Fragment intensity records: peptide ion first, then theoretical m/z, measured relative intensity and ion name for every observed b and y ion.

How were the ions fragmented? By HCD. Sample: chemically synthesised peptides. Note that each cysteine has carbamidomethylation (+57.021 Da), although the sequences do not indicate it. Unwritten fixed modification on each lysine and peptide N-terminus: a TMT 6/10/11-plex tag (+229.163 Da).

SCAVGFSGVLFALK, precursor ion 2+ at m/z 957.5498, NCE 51
317.202 , 49 b(1); 376.276 , 29 y(1); 477.233 , 100 b(2); 489.360 , 9 y(2); 548.270 , 72 b(3); 560.397 , 6 y(3); 647.338 , 32 b(4); 704.360 , 41 b(5)
707.465 , 3 y(4); 820.549 , 2 y(5); 851.428 , 14 b(6); 938.460 , 11 b(7); 995.482 , 16 b(8); 1094.550 , 3 b(9)

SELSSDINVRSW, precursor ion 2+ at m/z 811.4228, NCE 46
205.097 , 8 y(1); 292.129 , 8 y(2); 317.202 , 18 b(1); 446.245 , 46 b(2); 448.230 , 6 y(3); 547.299 , 4 y(4); 559.329 , 25 b(3); 646.361 , 15 b(4)
661.342 , 2 y(5); 733.393 , 10 b(5); 774.426 , 28 y(6); 848.420 , 100 b(6); 889.453 , 2 y(7); 961.504 , 8 b(7); 976.485 , 2 y(8); 1063.517 , 3 y(9)
1075.547 , 9 b(8); 1174.615 , 2 b(9); 1176.601 , 4 y(10)

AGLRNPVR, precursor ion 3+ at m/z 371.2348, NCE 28
175.119 , 3 y(1); 186.124 , 1 y(3)²⁺; 243.145 , 1 y(4)²⁺; 274.187 , 1 y(2); 301.207 , 1 b(1); 314.211 , 2 b(4)²⁺; 321.196 , 1 y(5)²⁺; 358.229 , 1 b(2)
371.232 , 100 b(5)²⁺; 406.248 , 1 y(7)²⁺; 419.758 , 1 b(6)²⁺; 469.293 , 3 b(7)²⁺; 471.313 , 1 b(3); 485.283 , 1 y(4); 627.414 , 1 b(4)

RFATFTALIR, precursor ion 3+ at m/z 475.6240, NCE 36
175.119 , 100 y(1); 193.639 , 26 b(1)²⁺; 267.173 , 6 b(2)²⁺; 287.190 , 2 y(5)²⁺; 288.203 , 14 y(2); 302.692 , 6 b(3)²⁺; 353.216 , 11 b(4)²⁺; 386.271 , 4 b(1)
401.287 , 27 y(3); 426.750 , 10 b(5)²⁺; 472.324 , 52 y(4); 477.274 , 39 b(6)²⁺; 512.792 , 88 b(7)²⁺; 533.340 , 2 b(2); 569.335 , 39 b(8)²⁺; 573.372 , 64 y(5)
604.377 , 2 b(3); 625.877 , 8 b(9)²⁺; 705.424 , 4 b(4); 720.440 , 27 y(6); 821.488 , 11 y(7); 852.493 , 2 b(5); 892.525 , 7 y(8); 953.541 , 5 b(6)
1024.578 , 17 b(7); 1039.594 , 6 y(9); 1137.662 , 6 b(8)

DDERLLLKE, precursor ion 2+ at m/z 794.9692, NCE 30
148.060 , 1 y(1); 345.197 , 19 b(1); 460.224 , 23 b(2); 500.839 , 21 y(6)²⁺; 505.318 , 9 y(2); 565.361 , 100 y(7)²⁺; 589.267 , 5 b(3); 618.402 , 6 y(3)
622.874 , 57 y(8)²⁺; 721.443 , 48 b(8)²⁺; 731.486 , 6 y(4); 745.368 , 7 b(4); 844.570 , 9 y(5); 858.452 , 2 b(5); 1000.672 , 4 y(6); 1084.620 , 2 b(7)
1129.714 , 9 y(7); 1244.741 , 4 y(8)

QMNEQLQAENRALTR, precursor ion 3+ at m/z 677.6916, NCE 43
175.119 , 100 y(1); 276.167 , 13 y(2); 308.698 , 4 y(5)²⁺; 358.229 , 95 b(1); 365.720 , 30 y(6)²⁺; 389.251 , 12 y(3); 430.241 , 1 y(7)²⁺; 460.288 , 27 y(4)
465.759 , 3 y(8)²⁺; 489.269 , 45 b(2); 529.789 , 4 y(9)²⁺; 586.331 , 3 y(10)²⁺; 603.312 , 54 b(3); 650.360 , 8 y(11)²⁺; 714.881 , 3 y(12)²⁺; 730.432 , 3 y(6)
732.355 , 44 b(4); 771.903 , 3 y(13)²⁺; 786.393 , 4 b(11)²⁺; 821.912 , 1 b(12)²⁺; 837.423 , 6 y(14)²⁺; 860.413 , 32 b(5); 878.454 , 2 b(13)²⁺; 928.978 , 3 b(14)²⁺
973.497 , 6 b(6); 1058.570 , 1 y(9); 1101.556 , 3 b(7)

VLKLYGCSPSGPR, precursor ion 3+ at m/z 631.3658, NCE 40
175.119 , 83 y(1); 272.172 , 19 y(2); 329.193 , 19 y(3); 329.239 , 100 b(1); 400.294 , 80 b(3)²⁺; 416.225 , 6 y(4); 442.323 , 47 b(2); 456.836 , 64 b(4)²⁺
513.278 , 51 y(5); 538.368 , 35 b(5)²⁺; 566.878 , 37 b(6)²⁺; 600.310 , 23 y(6); 646.894 , 54 b(7)²⁺; 690.410 , 56 b(8)²⁺; 725.887 , 30 y(11)²⁺; 760.341 , 19 y(7)
782.452 , 67 b(10)²⁺; 799.581 , 9 b(3); 810.963 , 10 b(11)²⁺; 817.362 , 79 y(8); 912.665 , 5 b(4); 980.425 , 86 y(9); 1093.510 , 69 y(10); 1132.749 , 4 b(6)
1379.812 , 3 b(8); 1450.767 , 4 y(11); 1563.851 , 12 y(12)

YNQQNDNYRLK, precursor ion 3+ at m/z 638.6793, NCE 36
376.276 , 58 y(1); 393.234 , 21 b(1); 404.766 , 6 y(4)²⁺; 461.787 , 100 y(5)²⁺; 489.360 , 48 y(2); 507.276 , 24 b(2); 519.301 , 3 y(6)²⁺; 576.322 , 6 y(7)²⁺
635.335 , 18 b(3); 640.351 , 9 y(8)²⁺; 704.381 , 6 y(9)²⁺; 713.339 , 15 b(9)²⁺; 761.402 , 30 y(10)²⁺; 763.394 , 15 b(4); 769.881 , 6 b(10)²⁺; 877.437 , 12 b(5)
922.567 , 6 y(5); 992.464 , 48 b(6); 1106.506 , 9 b(7); 1151.637 , 6 y(7); 1269.570 , 3 b(8); 1279.696 , 3 y(8)